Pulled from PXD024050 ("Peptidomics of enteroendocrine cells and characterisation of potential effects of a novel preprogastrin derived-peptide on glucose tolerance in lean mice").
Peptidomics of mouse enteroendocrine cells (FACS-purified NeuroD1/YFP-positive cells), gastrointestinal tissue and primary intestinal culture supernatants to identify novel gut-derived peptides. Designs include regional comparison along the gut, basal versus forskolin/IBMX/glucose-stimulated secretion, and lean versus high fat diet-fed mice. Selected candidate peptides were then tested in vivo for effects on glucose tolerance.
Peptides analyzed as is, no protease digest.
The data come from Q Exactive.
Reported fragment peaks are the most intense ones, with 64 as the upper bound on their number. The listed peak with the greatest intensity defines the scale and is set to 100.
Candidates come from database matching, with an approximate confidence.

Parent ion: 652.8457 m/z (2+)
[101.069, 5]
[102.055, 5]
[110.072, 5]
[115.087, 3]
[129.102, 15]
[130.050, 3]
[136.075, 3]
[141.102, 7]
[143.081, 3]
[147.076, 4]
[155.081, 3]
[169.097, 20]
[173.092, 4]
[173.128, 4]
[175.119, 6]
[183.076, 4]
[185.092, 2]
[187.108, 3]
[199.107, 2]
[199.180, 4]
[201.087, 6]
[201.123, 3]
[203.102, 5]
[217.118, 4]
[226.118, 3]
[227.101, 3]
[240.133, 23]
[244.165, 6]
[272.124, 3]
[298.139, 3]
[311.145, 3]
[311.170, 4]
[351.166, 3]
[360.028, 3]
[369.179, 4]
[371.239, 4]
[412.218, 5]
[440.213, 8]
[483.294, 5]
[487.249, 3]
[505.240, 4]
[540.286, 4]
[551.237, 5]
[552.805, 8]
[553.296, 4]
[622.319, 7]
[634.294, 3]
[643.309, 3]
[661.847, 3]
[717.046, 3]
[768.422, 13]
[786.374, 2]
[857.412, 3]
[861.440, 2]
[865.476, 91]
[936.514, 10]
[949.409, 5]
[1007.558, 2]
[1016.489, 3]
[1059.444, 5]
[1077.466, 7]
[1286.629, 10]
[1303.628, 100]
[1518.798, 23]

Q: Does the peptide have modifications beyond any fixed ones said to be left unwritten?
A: No.

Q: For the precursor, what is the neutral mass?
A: Evaluating 2 × (m/z − 1.00728) gives 1303.677 Da.

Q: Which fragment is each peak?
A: y2 +PK = 244.165; y5 +PAA = 483.294; y8 +PST = 768.422; y9 +P = 865.476; y10 +A = 936.514; y11 +A = 1007.558; y12 2+ +P = 552.805; b2 +AE = 201.087; b3 +P = 298.139; b4 +A = 369.179; b5 +A = 440.213; y1-H2O = 129.102; b2-H2O = 183.076; b4-H2O = 351.166; a2 = 173.092; a5 = 412.218; internal-PAA = 240.133; Imm-E = 102.055

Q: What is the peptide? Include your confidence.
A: {"AEPAAPPSTPAAPK": "very strong"}

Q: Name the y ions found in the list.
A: y2, y5, y8, y9, y10, y11 and y12.